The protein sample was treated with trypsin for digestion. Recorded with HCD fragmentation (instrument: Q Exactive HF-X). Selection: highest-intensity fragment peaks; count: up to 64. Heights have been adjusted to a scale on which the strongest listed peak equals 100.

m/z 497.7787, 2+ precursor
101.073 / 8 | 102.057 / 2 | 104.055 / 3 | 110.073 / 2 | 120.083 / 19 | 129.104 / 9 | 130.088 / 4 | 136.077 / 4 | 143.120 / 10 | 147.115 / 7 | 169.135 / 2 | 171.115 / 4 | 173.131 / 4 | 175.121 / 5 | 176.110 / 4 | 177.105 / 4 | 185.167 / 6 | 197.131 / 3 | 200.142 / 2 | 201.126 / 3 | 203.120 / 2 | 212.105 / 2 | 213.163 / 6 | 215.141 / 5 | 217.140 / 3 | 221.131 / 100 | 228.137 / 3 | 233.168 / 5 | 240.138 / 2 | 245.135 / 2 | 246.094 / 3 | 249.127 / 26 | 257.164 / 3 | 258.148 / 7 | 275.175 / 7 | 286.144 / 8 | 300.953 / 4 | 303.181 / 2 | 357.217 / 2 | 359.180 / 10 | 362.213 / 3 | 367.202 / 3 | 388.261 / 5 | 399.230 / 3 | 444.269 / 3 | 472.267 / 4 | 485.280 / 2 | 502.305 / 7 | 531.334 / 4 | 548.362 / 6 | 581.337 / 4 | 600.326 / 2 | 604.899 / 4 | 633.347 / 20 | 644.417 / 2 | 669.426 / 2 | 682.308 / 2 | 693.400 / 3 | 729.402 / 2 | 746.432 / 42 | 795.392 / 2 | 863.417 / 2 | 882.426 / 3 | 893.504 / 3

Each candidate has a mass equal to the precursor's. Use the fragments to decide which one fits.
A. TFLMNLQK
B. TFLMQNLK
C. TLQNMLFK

A - TFLMNLQK.

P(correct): 99%
Labelled peaks:
  101.073 Imm-Q
  104.055 Imm-M
  120.083 Imm-F
  129.104 y1-H2O
  130.088 y1-NH3
  147.115 y1
  200.142 int(NL-CO)
  217.140 int(LM-CO)
  221.131 a2
  228.137 int(NL)
  245.135 int(LM)
  246.094 int(MN)
  249.127 b2
  257.164 y2-H2O
  258.148 y2-NH3
  275.175 y2
  359.180 int(LMN)
  362.213 b3
  388.261 y3
  472.267 int(LMNL)
  485.280 y4-NH3
  502.305 y4
  633.347 y5
  729.402 y6-NH3
  746.432 y6
  893.504 y7